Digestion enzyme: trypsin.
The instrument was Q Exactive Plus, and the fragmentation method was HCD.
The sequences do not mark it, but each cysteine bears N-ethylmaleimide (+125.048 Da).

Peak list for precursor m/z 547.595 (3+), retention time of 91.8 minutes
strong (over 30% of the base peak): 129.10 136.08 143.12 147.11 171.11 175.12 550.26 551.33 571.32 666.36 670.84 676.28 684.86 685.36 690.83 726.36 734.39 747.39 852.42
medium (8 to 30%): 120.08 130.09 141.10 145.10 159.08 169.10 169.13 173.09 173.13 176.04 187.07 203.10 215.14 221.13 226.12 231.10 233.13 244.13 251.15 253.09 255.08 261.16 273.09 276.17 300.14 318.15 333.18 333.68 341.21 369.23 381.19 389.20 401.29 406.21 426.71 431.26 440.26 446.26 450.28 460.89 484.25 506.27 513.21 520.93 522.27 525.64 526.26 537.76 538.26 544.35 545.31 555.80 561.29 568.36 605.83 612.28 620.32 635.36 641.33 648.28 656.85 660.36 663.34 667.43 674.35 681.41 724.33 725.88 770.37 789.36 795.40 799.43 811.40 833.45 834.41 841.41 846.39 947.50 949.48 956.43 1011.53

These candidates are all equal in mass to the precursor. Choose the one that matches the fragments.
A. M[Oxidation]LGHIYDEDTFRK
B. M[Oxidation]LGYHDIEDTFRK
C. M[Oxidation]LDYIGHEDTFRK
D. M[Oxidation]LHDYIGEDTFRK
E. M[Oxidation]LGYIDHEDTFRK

Pick D, M[Oxidation]LHDYIGEDTFRK. Number of matched b and y ions: 10 for A, 10 for B, 9 for C, 14 for D and 10 for E.

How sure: almost certain, 99%
Labelled peaks:
ion	m/z
imm F	120.08
y1-H2O	129.10
y1-NH3	130.09
imm Y	136.08
y1	147.11
a2	233.13
y4++	276.17
y5++	333.68
y6-H2O++	389.20
y7++	426.71
y3	450.28
y11+++	460.89
b4	513.21
precursor-CH4SO+++	526.26
y4	551.33
b5-CH4SO	612.28
a5	648.28
y5	666.36
b5	676.28
y11++	690.83
b6	789.36
y6	795.40
y7-H2O	834.41
b7	846.39
y7	852.42
y8-H2O	947.50
Looks chimeric with: AVVGTDGEEIVKAPPR/3 at m/z 546.63, with b2 171.11, y1 175.12, y3 369.23, y4 440.26, y5 568.36, y6 667.43